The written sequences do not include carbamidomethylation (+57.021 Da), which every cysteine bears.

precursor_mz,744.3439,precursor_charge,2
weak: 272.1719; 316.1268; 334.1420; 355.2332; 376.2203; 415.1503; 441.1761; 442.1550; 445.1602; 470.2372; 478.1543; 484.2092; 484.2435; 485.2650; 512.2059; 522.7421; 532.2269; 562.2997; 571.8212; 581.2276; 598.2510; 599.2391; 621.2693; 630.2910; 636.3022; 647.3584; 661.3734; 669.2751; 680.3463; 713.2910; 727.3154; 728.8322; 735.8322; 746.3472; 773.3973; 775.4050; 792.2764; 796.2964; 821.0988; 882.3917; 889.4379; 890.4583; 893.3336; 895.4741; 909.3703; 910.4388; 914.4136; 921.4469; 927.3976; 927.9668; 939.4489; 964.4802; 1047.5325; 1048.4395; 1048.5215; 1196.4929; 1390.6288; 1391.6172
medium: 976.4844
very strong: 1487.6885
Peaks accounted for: y4 (376.2203) | y5 +W (562.2997) | y6 +V (661.3734) | y7 +N (775.4050) | y8 +N (889.4379) | y9 +S (976.4844) | y10 +A (1047.5325) | y13 +DNN (1390.6288) | b4 (441.1761) | b5 +A (512.2059) | b6 +S (599.2391) | b7 +N (713.2910) | b6-H2O (581.2276) | b9-NH3 (909.3703) | b11-NH3 (1196.4929) | prec-NH3²⁺ (735.8322) | prec (1487.6885) | internal-SNN (316.1268)
Proposed peptide: PDNNASNNVWTAGK
ID confidence: very high
Modified residues: none
Elemental formula: C62H94N20O23
Monoisotopic mass: 1486.6801 Da
Precursor mass error: -4.6 ppm
Intensity explained: 71%
Bonds covered: 8 of 13
Protein: Peptidase M1 membrane alanine aminopeptidase domain-containing protein (SAMN05444388_104142, A0A1M5MDU4)

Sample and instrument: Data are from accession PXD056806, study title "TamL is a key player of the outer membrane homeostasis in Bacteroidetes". This sample is of Flavobacterium johnsoniae origin. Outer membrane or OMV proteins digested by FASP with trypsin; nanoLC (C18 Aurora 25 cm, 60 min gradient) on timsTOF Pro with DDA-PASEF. Recorded for this sample: medium: CYE medium. The digest was prepared with trypsin. Spectra were acquired on timsTOF Pro.